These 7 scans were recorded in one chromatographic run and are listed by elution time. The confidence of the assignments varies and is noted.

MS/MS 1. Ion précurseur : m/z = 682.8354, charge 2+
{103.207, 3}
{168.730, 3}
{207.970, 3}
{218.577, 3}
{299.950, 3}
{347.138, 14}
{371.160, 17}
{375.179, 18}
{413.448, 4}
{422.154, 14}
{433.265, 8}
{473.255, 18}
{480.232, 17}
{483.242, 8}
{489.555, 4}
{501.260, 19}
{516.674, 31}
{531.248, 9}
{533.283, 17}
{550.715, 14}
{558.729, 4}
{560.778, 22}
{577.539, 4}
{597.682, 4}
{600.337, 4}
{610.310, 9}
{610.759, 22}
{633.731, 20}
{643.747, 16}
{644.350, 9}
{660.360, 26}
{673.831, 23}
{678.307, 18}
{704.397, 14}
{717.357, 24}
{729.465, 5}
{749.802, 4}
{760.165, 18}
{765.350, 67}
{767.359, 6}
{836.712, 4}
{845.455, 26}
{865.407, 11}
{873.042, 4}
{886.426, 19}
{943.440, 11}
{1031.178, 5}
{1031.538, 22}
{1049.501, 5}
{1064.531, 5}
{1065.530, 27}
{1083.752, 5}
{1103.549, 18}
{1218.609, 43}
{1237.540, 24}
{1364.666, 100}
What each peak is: b(4)-NH3 371.160 | b(5) 501.260 | b(6) 600.337 | prec-H2O^2 673.831 | y(5) 678.307 | y(6) 765.350 | b(9)-NH3 886.426 | b(10) 1031.538 | y(9) 1064.531 | prec 1364.666
Proposed peptide: VSNSLVSSEKWE, probability 90%
Modifications: none
Mass error: -4.2 ppm
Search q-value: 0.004

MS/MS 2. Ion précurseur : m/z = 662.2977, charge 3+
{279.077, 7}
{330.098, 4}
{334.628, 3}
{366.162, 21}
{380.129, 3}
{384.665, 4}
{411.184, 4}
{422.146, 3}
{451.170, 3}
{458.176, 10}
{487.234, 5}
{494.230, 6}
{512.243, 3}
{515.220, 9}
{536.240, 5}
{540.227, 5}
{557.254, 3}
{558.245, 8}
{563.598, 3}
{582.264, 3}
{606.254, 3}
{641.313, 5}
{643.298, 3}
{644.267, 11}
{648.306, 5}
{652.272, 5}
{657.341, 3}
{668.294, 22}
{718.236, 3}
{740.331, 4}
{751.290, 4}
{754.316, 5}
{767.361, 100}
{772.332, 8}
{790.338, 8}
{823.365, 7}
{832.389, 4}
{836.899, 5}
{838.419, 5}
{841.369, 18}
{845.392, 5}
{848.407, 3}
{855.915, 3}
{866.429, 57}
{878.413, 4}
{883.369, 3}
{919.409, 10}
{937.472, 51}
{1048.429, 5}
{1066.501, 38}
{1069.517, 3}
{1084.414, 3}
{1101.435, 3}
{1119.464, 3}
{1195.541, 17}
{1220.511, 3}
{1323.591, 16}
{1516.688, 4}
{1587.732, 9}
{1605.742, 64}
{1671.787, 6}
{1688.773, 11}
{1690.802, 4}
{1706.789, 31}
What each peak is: b(5) 540.227 | y(6)-H2O 644.267 | b(6) 668.294 | b(7) 767.361 | y(7)-H2O 772.332 | y(7) 790.338 | b(8)-H2O 848.407 | b(8) 866.429 | b(9) 937.472 | y(9) 1048.429 | b(10) 1066.501 | y(10)-H2O 1101.435 | y(10) 1119.464 | b(11) 1195.541 | b(12) 1323.591 | b(14)-H2O 1516.688 | b(15)-H2O 1587.732 | b(15) 1605.742 | b(16)-H2O 1688.773 | b(16) 1706.789
Proposed peptide: PPTEDQVVAEEQPNATME, probability 99%
Modifications: none
Mass error: -0.9 ppm
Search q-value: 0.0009

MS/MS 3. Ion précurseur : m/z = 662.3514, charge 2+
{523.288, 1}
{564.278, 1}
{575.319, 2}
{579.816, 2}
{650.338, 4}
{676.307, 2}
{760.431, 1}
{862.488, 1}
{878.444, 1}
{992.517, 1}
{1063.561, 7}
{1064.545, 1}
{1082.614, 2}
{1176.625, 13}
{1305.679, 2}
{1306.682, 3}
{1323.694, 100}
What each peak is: b(9)-H2O^2 523.288 | y(5) 564.278 | b(10)-H2O^2 579.816 | b(6) 760.431 | b(8) 992.517 | b(9) 1063.561 | b(10) 1176.625 | prec 1323.694
Proposed peptide: KDQKLFTMALE, probability 90%
Modifications: none
Mass error: -1.6 ppm
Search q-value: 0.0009

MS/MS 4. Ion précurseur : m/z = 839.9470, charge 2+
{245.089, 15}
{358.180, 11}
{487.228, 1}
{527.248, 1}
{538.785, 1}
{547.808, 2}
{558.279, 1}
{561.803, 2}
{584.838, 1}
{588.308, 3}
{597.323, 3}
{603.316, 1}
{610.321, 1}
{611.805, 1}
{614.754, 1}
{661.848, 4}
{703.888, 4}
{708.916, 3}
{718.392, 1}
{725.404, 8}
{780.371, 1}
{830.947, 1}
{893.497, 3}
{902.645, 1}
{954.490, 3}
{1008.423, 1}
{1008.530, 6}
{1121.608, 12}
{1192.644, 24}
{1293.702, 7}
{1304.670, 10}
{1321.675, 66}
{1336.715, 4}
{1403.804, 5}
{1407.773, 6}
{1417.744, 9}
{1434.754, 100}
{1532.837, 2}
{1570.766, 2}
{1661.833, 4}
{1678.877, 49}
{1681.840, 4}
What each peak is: y(5) 558.279 | b(12)-NH3^2 588.308 | b(7) 725.404 | prec-H2O^2 830.947 | b(9) 893.497 | y(9) 954.490 | b(10) 1008.530 | b(11) 1121.608 | b(12) 1192.644 | b(13)-NH3 1304.670 | b(13) 1321.675 | b(14)-NH3 1417.744 | b(14) 1434.754 | prec 1678.877
Proposed peptide: GVRVAQNPADLAELPE, probability 90%
Modifications: none
Mass error: +6.5 ppm
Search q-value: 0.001

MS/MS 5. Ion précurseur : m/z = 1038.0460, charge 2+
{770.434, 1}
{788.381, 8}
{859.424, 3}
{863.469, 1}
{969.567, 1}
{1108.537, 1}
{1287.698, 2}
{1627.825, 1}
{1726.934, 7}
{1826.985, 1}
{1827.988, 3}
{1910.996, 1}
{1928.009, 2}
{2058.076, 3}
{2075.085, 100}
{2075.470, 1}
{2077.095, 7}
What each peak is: nothing assigned
Proposed peptide: no confident match

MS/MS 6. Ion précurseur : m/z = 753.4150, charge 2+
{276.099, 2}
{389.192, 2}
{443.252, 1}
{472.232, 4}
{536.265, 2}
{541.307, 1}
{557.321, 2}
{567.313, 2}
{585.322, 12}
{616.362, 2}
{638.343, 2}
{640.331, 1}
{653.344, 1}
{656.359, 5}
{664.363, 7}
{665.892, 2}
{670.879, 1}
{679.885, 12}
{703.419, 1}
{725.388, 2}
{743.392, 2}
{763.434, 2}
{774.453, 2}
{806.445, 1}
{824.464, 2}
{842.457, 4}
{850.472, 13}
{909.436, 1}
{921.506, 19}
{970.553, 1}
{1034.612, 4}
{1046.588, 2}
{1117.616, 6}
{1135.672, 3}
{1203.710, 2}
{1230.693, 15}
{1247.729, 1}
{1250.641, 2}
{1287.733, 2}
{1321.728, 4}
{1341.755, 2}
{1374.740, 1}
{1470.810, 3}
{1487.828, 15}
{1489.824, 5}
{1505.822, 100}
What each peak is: b(5) 472.232 | y(4) 536.265 | b(6)-H2O 567.313 | b(6) 585.322 | b(7)-H2O 638.343 | b(7) 656.359 | y(5) 664.363 | b(13)-H2O^2 670.879 | b(13)^2 679.885 | b(8)-H2O 725.388 | b(8) 743.392 | y(6) 763.434 | b(9) 842.457 | y(7) 850.472 | y(8) 921.506 | b(10) 970.553 | b(11) 1117.616 | b(12) 1230.693 | y(11) 1250.641 | b(13)-NH3 1341.755 | y(13)-H2O 1374.740 | prec 1505.822
Proposed peptide: LAADTLASVKFIQE, probability 99%
Modifications: none
Mass error: +1.2 ppm
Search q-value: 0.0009

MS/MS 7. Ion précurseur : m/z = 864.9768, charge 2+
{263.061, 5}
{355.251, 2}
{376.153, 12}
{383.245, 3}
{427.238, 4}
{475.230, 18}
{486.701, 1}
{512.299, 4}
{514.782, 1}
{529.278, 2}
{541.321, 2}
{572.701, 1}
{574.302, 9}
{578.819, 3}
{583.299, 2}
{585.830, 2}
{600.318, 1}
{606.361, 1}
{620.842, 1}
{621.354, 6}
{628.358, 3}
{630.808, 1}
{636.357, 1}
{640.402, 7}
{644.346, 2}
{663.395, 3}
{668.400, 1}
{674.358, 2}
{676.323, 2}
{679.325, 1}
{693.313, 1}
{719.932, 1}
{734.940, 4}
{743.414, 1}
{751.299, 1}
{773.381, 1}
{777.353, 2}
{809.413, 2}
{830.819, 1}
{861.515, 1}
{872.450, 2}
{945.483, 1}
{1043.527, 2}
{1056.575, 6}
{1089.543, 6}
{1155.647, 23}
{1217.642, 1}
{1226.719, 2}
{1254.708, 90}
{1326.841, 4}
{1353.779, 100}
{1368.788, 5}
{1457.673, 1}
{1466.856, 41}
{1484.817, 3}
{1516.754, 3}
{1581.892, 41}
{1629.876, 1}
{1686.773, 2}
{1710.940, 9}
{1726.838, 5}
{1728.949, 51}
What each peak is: b(5) 512.299 | y(5) 574.302 | y(11)-H2O^2 600.318 | b(6) 640.402 | b(10) 1056.575 | y(10) 1089.543 | b(11) 1155.647 | y(11) 1217.642 | a(12) 1226.719 | b(12) 1254.708 | b(13) 1353.779 | b(14) 1466.856 | b(15) 1581.892 | y(15) 1629.876 | prec 1728.949
Proposed peptide: VIGIEKPGDFVVVLDE, probability 99%
Modifications: none
Mass error: +2.6 ppm
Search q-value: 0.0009

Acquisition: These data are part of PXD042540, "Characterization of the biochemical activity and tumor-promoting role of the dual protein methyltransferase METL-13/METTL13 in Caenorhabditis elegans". Species: Caenorhabditis elegans. The study tests whether the C. elegans METTL13 ortholog METL-13 methylates elongation factor EEF-1A at the N-terminal G2 and at K55, as the human enzyme does. EEF-1A was enriched from wild-type and metl-13(tm6870) mutant worm extracts, and its methylation was measured by LC-MS/MS. Proteolytic enzyme: Glu-C.